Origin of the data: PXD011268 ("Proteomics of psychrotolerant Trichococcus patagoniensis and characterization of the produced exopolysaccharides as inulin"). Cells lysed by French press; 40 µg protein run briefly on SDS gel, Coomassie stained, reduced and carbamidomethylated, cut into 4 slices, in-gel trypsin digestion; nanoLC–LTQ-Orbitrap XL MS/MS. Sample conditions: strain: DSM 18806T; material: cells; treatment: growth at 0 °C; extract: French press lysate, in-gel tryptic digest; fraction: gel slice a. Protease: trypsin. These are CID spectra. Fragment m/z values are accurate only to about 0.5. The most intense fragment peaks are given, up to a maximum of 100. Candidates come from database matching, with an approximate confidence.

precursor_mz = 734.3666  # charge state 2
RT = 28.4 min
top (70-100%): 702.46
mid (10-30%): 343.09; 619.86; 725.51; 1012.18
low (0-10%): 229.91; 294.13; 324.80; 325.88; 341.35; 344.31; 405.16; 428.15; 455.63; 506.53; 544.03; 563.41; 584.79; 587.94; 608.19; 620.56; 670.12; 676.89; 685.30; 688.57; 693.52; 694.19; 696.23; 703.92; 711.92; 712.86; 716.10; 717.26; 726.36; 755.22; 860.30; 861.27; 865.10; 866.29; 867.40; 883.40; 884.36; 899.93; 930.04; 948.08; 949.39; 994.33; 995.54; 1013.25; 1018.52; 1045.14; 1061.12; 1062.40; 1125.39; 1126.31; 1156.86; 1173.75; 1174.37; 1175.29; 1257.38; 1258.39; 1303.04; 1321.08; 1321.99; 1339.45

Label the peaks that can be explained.
m/z 294.13: y2
m/z 608.19: y5
m/z 755.22: y6
m/z 883.40: y7
m/z 1012.18: y8
m/z 1125.39: y9
m/z 563.41: y9++
m/z 619.86: y10++
m/z 343.09: b3
m/z 860.30: b7
m/z 1174.37: b10
m/z 866.29: y7-NH3
m/z 994.33: y8-H2O
m/z 725.51: prec-H2O++
m/z 861.27: b7 isotope
m/z 867.40: y7-NH3 isotope
m/z 884.36: y7 isotope
m/z 1013.25: y8 isotope
m/z 1126.31: y9 isotope
m/z 1175.29: b10 isotope

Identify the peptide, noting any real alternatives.
NDLIEQFGKEM[+15.9949]K (prob. 99%)

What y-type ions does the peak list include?
y2, y5, y6, y7, y8, y9 and y10.

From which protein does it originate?
Aldehyde-alcohol dehydrogenase (C8U37_1337, A0A2T5I843), residues 390 to 401.

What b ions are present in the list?
b3, b7 and b10.

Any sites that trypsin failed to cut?
The count is 1, after K9.